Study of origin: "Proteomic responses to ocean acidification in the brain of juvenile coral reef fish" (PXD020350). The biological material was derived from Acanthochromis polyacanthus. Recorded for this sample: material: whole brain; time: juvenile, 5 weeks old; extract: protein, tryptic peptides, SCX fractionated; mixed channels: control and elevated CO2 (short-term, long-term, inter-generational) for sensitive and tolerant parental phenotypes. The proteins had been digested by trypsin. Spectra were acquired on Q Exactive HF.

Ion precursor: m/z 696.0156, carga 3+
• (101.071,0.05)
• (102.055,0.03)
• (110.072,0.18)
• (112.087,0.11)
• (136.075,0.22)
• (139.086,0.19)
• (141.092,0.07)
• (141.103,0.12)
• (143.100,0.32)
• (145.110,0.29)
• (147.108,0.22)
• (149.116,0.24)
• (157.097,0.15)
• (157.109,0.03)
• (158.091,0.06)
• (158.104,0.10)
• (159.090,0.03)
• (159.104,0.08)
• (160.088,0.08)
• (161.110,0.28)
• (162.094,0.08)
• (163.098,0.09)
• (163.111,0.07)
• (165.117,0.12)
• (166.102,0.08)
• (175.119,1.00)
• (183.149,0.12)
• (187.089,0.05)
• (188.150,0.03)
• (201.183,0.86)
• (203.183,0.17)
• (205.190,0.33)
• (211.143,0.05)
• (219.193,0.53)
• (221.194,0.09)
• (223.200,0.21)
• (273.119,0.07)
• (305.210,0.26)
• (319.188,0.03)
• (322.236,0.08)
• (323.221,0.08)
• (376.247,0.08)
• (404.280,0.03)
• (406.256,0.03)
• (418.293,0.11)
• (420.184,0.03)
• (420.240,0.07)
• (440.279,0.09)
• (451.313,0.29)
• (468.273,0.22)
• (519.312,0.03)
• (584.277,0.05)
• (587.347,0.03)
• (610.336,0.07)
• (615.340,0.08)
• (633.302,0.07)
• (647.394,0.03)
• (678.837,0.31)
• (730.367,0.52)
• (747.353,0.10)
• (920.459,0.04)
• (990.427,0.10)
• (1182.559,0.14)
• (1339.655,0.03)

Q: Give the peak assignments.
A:
- 175.12: y1 +R
- 584.28: y4 +FFD
- 747.35: y5 +Y
- 990.43: y7 +NE
- 678.84: y10++ +PLR
- 468.27: b1 +(itraq8)-Y
- 615.34: b2 +F
- 730.37: b3 +D
- 157.11: y1-H2O
- 158.09: y1-NH3
- 273.12: y2-NH3
- 420.18: y3-NH3
- 1339.66: y10-NH3
- 440.28: a1
- 587.35: a2
- 102.06: E immonium
- 112.09: R-NH3 immonium
- 136.08: Y immonium
- 305.21: cleaved tag

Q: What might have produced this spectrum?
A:
* (itraq8)-YFDPLRNEYFFDR (confidence 99%)

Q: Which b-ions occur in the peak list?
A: b1, b2 and b3.

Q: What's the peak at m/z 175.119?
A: m/z 175.119 is identified as y1, representing the last residue (R), charge 1+.

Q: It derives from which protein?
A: Potassium voltage-gated channel subfamily A member 4 (A0A3Q1ELJ4), residues 190 to 202 (shared; other genes: 6).